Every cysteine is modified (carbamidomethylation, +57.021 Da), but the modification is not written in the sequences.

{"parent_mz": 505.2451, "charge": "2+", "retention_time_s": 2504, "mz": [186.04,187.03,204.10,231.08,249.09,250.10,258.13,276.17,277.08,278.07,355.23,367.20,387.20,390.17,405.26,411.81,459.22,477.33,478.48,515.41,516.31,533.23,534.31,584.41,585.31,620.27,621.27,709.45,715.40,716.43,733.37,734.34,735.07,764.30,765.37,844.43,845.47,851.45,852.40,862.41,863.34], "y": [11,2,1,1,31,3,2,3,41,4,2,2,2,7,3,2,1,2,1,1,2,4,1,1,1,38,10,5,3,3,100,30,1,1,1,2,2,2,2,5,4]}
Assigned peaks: 733.37 is y6+, 277.08 is b2+, 620.27 is y5+, 249.09 is a2+, 621.27 is y5+ iso1, 390.17 is b3+, 862.41 is y7+, 863.34 is b7+, 533.23 is y4+, 405.26 is y3+, 715.40 is y6-H2O+, 276.17 is y2+, 844.43 is y7-H2O+, 477.33 is b4+, 367.20 is y6++, 534.31 is y4+ iso1
Best match: FELSQEEK 99%
Elemental formula: C44H68N10O17
Intensity explained: 76%
Bond coverage: 7 of 7
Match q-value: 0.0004
Source protein: P110 membrane protein (p110, Q600G1)
Location: 813-820
Protein's organism: Mesomycoplasma hyopneumoniae
Peptide ends: one end was not made by the enzyme

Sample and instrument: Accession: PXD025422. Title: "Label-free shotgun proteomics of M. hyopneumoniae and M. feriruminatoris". The study covers Mesomycoplasma hyopneumoniae 232 and Mycoplasma feriruminatoris. Sample details: strain: 232; material: cells; medium: Hayflick medium without glucose with 0.5% sodium pyruvate; time: 48 h growth. The protease used was trypsin. The mass spectrometer used was LTQ Orbitrap Velos, with CID as the fragmentation method. MS2 resolution: low (0.5 m/z tolerance).